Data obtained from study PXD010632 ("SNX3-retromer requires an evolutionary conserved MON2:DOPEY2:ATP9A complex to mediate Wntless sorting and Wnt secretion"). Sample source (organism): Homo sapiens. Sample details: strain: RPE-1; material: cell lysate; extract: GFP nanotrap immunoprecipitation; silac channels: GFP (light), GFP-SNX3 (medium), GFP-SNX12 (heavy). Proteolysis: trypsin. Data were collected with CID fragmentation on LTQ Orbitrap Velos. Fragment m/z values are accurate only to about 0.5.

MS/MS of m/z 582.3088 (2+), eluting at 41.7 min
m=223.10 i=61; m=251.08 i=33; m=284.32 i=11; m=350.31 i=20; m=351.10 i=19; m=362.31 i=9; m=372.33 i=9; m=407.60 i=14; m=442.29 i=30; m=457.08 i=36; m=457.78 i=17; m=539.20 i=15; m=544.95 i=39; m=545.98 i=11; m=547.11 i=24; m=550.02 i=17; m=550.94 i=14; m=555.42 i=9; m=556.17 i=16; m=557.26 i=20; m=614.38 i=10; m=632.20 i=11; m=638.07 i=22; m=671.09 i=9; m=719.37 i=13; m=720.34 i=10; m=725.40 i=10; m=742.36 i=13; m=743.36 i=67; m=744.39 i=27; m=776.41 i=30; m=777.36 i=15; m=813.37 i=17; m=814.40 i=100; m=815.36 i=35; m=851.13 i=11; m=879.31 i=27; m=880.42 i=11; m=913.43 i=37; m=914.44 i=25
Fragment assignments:
442.29: y3 +R[Label:13C(6)]EK[Label:2H(4)]
557.26: y4 +D
743.36: y5 +W
372.33: y5^2+
814.40: y6 +A
913.43: y7 +V
457.08: y7^2+
251.08: b2 +SY
725.40: y5-18
223.10: a2
744.39: y5 13C
815.36: y6 13C
914.44: y7 13C
Top candidate: SYVAWDR[Label:13C(6)]EK[Label:2H(4)], 99%
Modified residues: a heavy SILAC label on R7 and a SILAC label on K9
Elemental formula: C46[13C]6H72[2H]4N14O16
Theoretical neutral mass: 1162.6016 Da
Mass error: +1.2 ppm
Cleavages seen: 5 of 8
From protein: DNA-dependent protein kinase catalytic subunit (PRKDC, P78527)
Residues: 882-890
Species: Homo sapiens
Neutral mass: 1162.603 Da
Order taken from the database: S1-Y2, R7-K9